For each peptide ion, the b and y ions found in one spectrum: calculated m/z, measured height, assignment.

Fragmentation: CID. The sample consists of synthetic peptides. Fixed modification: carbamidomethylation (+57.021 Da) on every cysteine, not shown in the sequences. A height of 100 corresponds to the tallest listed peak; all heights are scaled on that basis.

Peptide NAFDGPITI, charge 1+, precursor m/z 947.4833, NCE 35
• 333.156 2 <b3>
• 346.234 1 <y3>
• 443.286 29 <y4>
• 448.183 9 <b4>
• 500.308 45 <y5>
• 505.204 4 <b5>
• 602.257 4 <b6>
• 615.335 38 <y6>
• 715.341 76 <b7>
• 762.403 50 <y7>
• 816.389 100 <b8>
• 833.440 7 <y8>

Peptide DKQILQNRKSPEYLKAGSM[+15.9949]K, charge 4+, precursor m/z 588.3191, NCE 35
• 191.094 1 <y3²⁺>
• 213.116 1 <y6³⁺>
• 243.140 1 <b4²⁺>
• 244.129 6 <b2>
• 250.811 1 <y7³⁺>
• 255.123 1 <y5²⁺>
• 294.148 1 <y2>
• 299.682 1 <b5²⁺>
• 305.165 1 <y8³⁺>
• 319.171 4 <y6²⁺>
• 332.858 1 <b8³⁺>
• 348.179 1 <y9³⁺>
• 372.188 7 <b3>
• 375.556 2 <b9³⁺>
• 375.713 2 <y7²⁺>
• 380.530 1 <y10³⁺>
• 381.180 1 <y3>
• 404.567 1 <b10³⁺>
• 409.541 1 <y11³⁺>
• 420.732 2 <b7²⁺>
• 438.202 6 <y4>
• 452.239 1 <y12³⁺>
• 457.244 13 <y8²⁺>
• 485.272 4 <b4>
• 498.783 2 <b8²⁺>
• 504.273 2 <y13³⁺>
• 509.239 18 <y5>
• 521.766 5 <y9²⁺>
• 542.287 6 <y14³⁺>
• 562.830 18 <b9²⁺>
• 570.292 17 <y10²⁺>
• 571.981 1 <b14³⁺>
• 598.356 2 <b5>
• 606.346 2 <b10²⁺>
• 613.808 3 <y11²⁺>
• 614.679 8 <b15³⁺>
• 622.668 29 <y16³⁺>
• 637.334 11 <y6>
• 638.358 9 <b16³⁺>
• 654.873 6 <b11²⁺>
• 657.365 3 <b17³⁺>
• 660.363 55 <y17³⁺>
• 677.855 4 <y12²⁺>
• 686.376 7 <b18³⁺>
• 703.049 100 <y18³⁺>
• 719.394 16 <b12²⁺>
• 726.414 1 <b6>
• 735.388 14 <b19³⁺>
• 745.747 5 <y19³⁺>
• 750.418 5 <y7>
• 800.926 8 <b13²⁺>
• 812.927 1 <y14²⁺>
• 840.457 2 <b7>
• 857.468 16 <b14²⁺>
• 876.957 1 <y15²⁺>
• 913.481 10 <y8>
• 933.499 4 <y16²⁺>
• 985.545 1 <b17²⁺>
• 990.041 2 <y17²⁺>
• 996.559 1 <b8>
• 1124.653 1 <b9>
• 1139.577 1 <y10>
• 1226.609 1 <y11>
• 1354.703 1 <y12>

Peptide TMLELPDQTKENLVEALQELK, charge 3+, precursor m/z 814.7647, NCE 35
• 233.095 1 <b2>
• 259.153 1 <y4²⁺>
• 260.197 1 <y2>
• 346.180 4 <b3>
• 389.239 2 <y3>
• 415.735 1 <y7²⁺>
• 465.269 1 <y8²⁺>
• 475.222 7 <b4>
• 517.298 5 <y4>
• 578.832 1 <y10²⁺>
• 579.297 1 <b10²⁺>
• 588.306 11 <b5>
• 630.382 7 <y5>
• 643.354 1 <y11²⁺>
• 643.818 1 <b11²⁺>
• 685.359 2 <b6>
• 700.840 6 <b12²⁺>
• 701.419 14 <y6>
• 707.401 3 <y12²⁺>
• 757.382 21 <b13²⁺>
• 757.925 21 <y13²⁺>
• 800.386 2 <b7>
• 806.916 4 <b14²⁺>
• 821.954 1 <y14²⁺>
• 830.462 25 <y7>
• 871.438 5 <b15²⁺>
• 879.468 1 <y15²⁺>
• 906.956 8 <b16²⁺>
• 927.994 100 <y16²⁺>
• 928.444 100 <b8>
• 929.530 59 <y8>
• 984.536 61 <y17²⁺>
• 1027.527 7 <b18²⁺>
• 1029.492 2 <b9>
• 1042.614 3 <y9>
• 1049.057 32 <y18²⁺>
• 1092.049 2 <b19²⁺>
• 1156.657 2 <y10>
• 1157.587 2 <b10>
• 1285.700 1 <y11>
• 1286.630 2 <b11>
• 1400.673 1 <b12>
• 1413.795 1 <y12>
• 1513.757 1 <b13>
• 1514.842 1 <y13>
• 1612.825 1 <b14>
• 1642.901 1 <y14>
• 1854.981 1 <y16>
• 1925.989 1 <b17>

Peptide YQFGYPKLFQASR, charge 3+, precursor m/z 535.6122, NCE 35
• 175.119 1 <y1>
• 231.127 1 <y4²⁺>
• 262.151 1 <y2>
• 292.129 15 <b2>
• 304.661 1 <y5²⁺>
• 333.188 1 <y3>
• 361.203 1 <y6²⁺>
• 425.251 1 <y7²⁺>
• 439.198 3 <b3>
• 442.719 1 <b7²⁺>
• 461.247 1 <y4>
• 473.777 6 <y8²⁺>
• 496.219 1 <b4>
• 499.261 1 <b8²⁺>
• 555.309 2 <y9²⁺>
• 572.795 1 <b9²⁺>
• 583.819 10 <y10²⁺>
• 608.315 1 <y5>
• 636.824 1 <b10²⁺>
• 657.354 100 <y11²⁺>
• 659.282 2 <b5>
• 672.343 1 <b11²⁺>
• 721.383 3 <y12²⁺>
• 721.399 3 <y6>
• 849.494 1 <y7>
• 884.430 1 <b7>
• 946.547 1 <y8>
• 997.514 1 <b8>
• 1109.610 1 <y9>
• 1144.583 1 <b9>

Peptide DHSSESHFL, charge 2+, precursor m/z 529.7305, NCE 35
• 214.082 1 <b4²⁺>
• 253.093 60 <b2>
• 279.170 24 <y2>
• 322.120 11 <b6²⁺>
• 340.125 9 <b3>
• 360.172 1 <y6²⁺>
• 390.649 66 <b7²⁺>
• 416.229 16 <y3>
• 427.157 1 <b4>
• 464.183 100 <b8²⁺>
• 472.217 48 <y8²⁺>
• 503.261 20 <y4>
• 556.200 9 <b5>
• 632.304 3 <y5>
• 643.232 4 <b6>
• 719.336 25 <y6>
• 780.291 31 <b7>
• 806.368 69 <y7>
• 927.359 1 <b8>
• 943.427 1 <y8>

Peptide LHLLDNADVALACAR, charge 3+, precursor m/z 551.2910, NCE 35
• 175.119 3 <y1>
• 203.597 1 <y3²⁺>
• 239.116 1 <y4²⁺>
• 239.163 1 <b4²⁺>
• 246.156 5 <y2>
• 251.150 1 <b2>
• 295.658 12 <y5²⁺>
• 296.676 1 <b5²⁺>
• 331.176 13 <y6²⁺>
• 353.698 1 <b6²⁺>
• 364.234 1 <b3>
• 380.710 11 <y7²⁺>
• 389.216 3 <b7²⁺>
• 406.187 50 <y3>
• 438.224 6 <y8²⁺>
• 446.730 10 <b8²⁺>
• 473.742 3 <y9²⁺>
• 477.224 96 <y4>
• 477.318 96 <b4>
• 496.264 61 <b9²⁺>
• 530.764 3 <y10²⁺>
• 531.783 58 <b10²⁺>
• 588.277 100 <y11²⁺>
• 588.325 100 <b11²⁺>
• 590.308 57 <y5>
• 592.345 3 <b5>
• 623.843 39 <b12²⁺>
• 661.345 44 <y6>
• 701.361 2 <y13²⁺>
• 703.858 7 <b13²⁺>
• 706.388 2 <b6>
• 739.377 12 <b14²⁺>
• 760.413 5 <y7>
• 769.891 3 <y14²⁺>
• 777.425 4 <b7>
• 875.440 6 <y8>
• 892.452 15 <b8>
• 946.477 1 <y9>
• 991.521 8 <b9>
• 1062.558 13 <b10>
• 1175.547 1 <y11>
• 1175.642 1 <b11>
• 1246.679 1 <b12>

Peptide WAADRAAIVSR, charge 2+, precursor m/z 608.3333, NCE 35
• 175.119 4 <y1>
• 258.124 6 <b2>
• 262.151 3 <y2>
• 273.174 1 <y5²⁺>
• 329.161 2 <b3>
• 336.167 3 <b6²⁺>
• 361.219 5 <y3>
• 386.743 98 <y7²⁺>
• 428.227 4 <b8²⁺>
• 444.188 7 <b4>
• 444.257 7 <y8²⁺>
• 474.303 6 <y4>
• 477.761 1 <b9²⁺>
• 479.775 5 <y9²⁺>
• 515.294 6 <y10²⁺>
• 521.277 2 <b10²⁺>
• 545.341 11 <y5>
• 600.289 100 <b5>
• 616.378 18 <y6>
• 671.326 1 <b6>
• 742.363 7 <b7>
• 772.479 1 <y7>
• 855.447 16 <b8>
• 887.506 1 <y8>
• 954.516 23 <b9>
• 958.543 1 <y9>
• 1029.580 1 <y10>
• 1041.548 17 <b10>

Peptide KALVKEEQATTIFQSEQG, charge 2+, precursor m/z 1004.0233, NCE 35
• 313.223 1 <b3>
• 333.140 3 <y3>
• 412.292 7 <b4>
• 420.173 4 <y4>
• 499.287 7 <b9²⁺>
• 540.387 9 <b5>
• 548.231 8 <y5>
• 600.335 5 <b11²⁺>
• 669.429 10 <b6>
• 695.299 38 <y6>
• 730.411 12 <b13²⁺>
• 794.441 17 <b14²⁺>
• 798.381 19 <y14²⁺>
• 798.472 19 <b7>
• 808.384 13 <y7>
• 902.478 26 <b16²⁺>
• 904.457 16 <y16²⁺>
• 909.431 29 <y8>
• 926.531 14 <b8>
• 966.507 100 <b17²⁺>
• 997.568 1 <b9>
• 1010.479 1 <y9>
• 1081.516 6 <y10>
• 1098.615 31 <b10>
• 1199.663 20 <b11>
• 1209.575 6 <y11>
• 1312.747 55 <b12>
• 1338.617 1 <y12>
• 1459.816 27 <b13>
• 1467.660 1 <y13>
• 1587.874 14 <b14>
• 1595.755 4 <y14>
• 1674.906 2 <b15>
• 1694.823 2 <y15>
• 1803.949 1 <b16>
• 1807.907 1 <y16>

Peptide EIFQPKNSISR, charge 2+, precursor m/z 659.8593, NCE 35
• 243.134 5 <b2>
• 262.151 2 <y2>
• 352.706 1 <y6²⁺>
• 372.208 8 <b6²⁺>
• 375.235 1 <y3>
• 390.202 3 <b3>
• 401.233 7 <y7²⁺>
• 429.229 1 <b7²⁺>
• 462.267 4 <y4>
• 465.262 2 <y8²⁺>
• 518.261 2 <b4>
• 529.287 1 <b9²⁺>
• 538.796 32 <y9²⁺>
• 572.803 1 <b10²⁺>
• 576.310 9 <y5>
• 595.338 8 <y10²⁺>
• 615.314 2 <b5>
• 704.405 4 <y6>
• 743.409 1 <b6>
• 801.458 100 <y7>
• 857.452 1 <b7>
• 929.516 9 <y8>
• 944.484 1 <b8>
• 1057.568 1 <b9>
• 1076.585 7 <y9>
• 1144.600 1 <b10>
• 1189.669 1 <y10>

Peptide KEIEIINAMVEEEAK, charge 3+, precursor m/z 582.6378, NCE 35
• 174.100 1 <y3²⁺>
• 186.118 1 <b3²⁺>
• 218.150 4 <y2>
• 258.145 1 <b2>
• 303.142 1 <y5²⁺>
• 307.181 1 <b5²⁺>
• 347.193 4 <y3>
• 352.677 18 <y6²⁺>
• 363.723 9 <b6²⁺>
• 371.229 3 <b3>
• 418.197 17 <y7²⁺>
• 420.745 15 <b7²⁺>
• 453.715 10 <y8²⁺>
• 456.263 50 <b8²⁺>
• 476.235 22 <y4>
• 500.271 8 <b4>
• 510.737 22 <y9²⁺>
• 521.784 47 <b9²⁺>
• 567.279 13 <y10²⁺>
• 571.318 44 <b10²⁺>
• 605.278 75 <y5>
• 613.356 29 <b5>
• 623.821 2 <y11²⁺>
• 635.839 15 <b11²⁺>
• 688.342 3 <y12²⁺>
• 700.361 6 <b12²⁺>
• 704.346 100 <y6>
• 726.440 26 <b6>
• 744.884 4 <y13²⁺>
• 764.882 14 <b13²⁺>
• 800.400 21 <b14²⁺>
• 835.387 40 <y7>
• 840.483 16 <b7>
• 906.424 12 <y8>
• 911.520 30 <b8>
• 1020.467 9 <y9>
• 1042.560 13 <b9>
• 1133.551 1 <y10>
• 1141.629 1 <b10>
• 1270.671 1 <b11>
• 1375.677 1 <y12>

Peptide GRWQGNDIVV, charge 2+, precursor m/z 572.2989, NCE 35
• 214.130 1 <b2>
• 217.155 7 <y2>
• 293.148 1 <b5²⁺>
• 330.239 1 <y3>
• 350.170 6 <b6²⁺>
• 400.209 2 <b3>
• 407.683 1 <b7²⁺>
• 445.266 1 <y4>
• 464.225 8 <b8²⁺>
• 513.759 100 <b9²⁺>
• 528.268 4 <b4>
• 559.309 1 <y5>
• 585.289 1 <b5>
• 616.330 1 <y6>
• 699.332 1 <b6>
• 744.389 1 <y7>
• 814.359 2 <b7>
• 927.443 17 <b8>
• 930.468 1 <y8>
• 1026.512 3 <b9>

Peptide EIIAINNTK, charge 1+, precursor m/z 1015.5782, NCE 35
• 356.218 10 <b3>
• 362.203 18 <y3>
• 427.255 39 <b4>
• 476.246 100 <y4>
• 540.339 21 <b5>
• 589.330 66 <y5>
• 654.382 12 <b6>
• 660.367 90 <y6>
• 768.425 9 <b7>
• 773.452 61 <y7>
• 869.473 20 <b8>
• 886.536 17 <y8>

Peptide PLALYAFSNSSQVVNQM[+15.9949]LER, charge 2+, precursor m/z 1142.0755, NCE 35
• 395.265 5 <b4>
• 417.246 7 <y3>
• 558.329 11 <b5>
• 564.281 13 <y4>
• 610.309 3 <y10²⁺>
• 629.366 21 <b6>
• 653.825 2 <y11²⁺>
• 692.340 17 <y5>
• 754.362 1 <y13²⁺>
• 776.434 25 <b7>
• 806.383 100 <y6>
• 827.896 2 <y14²⁺>
• 863.415 13 <y15²⁺>
• 863.466 13 <b8>
• 905.451 74 <y7>
• 944.947 2 <y16²⁺>
• 977.509 20 <b9>
• 1001.489 6 <y17²⁺>
• 1004.519 53 <y8>
• 1037.007 8 <y18²⁺>
• 1064.541 18 <b10>
• 1093.549 7 <y19²⁺>
• 1132.578 19 <y9>
• 1151.573 4 <b11>
• 1219.610 39 <y10>
• 1279.632 20 <b12>
• 1306.642 40 <y11>
• 1378.700 42 <b13>
• 1420.685 39 <y12>
• 1477.769 62 <b14>
• 1507.717 75 <y13>
• 1591.812 14 <b15>
• 1654.785 49 <y14>
• 1719.870 11 <b16>
• 1725.823 40 <y15>
• 1866.906 5 <b17>
• 1888.886 14 <y16>
• 1979.990 5 <b18>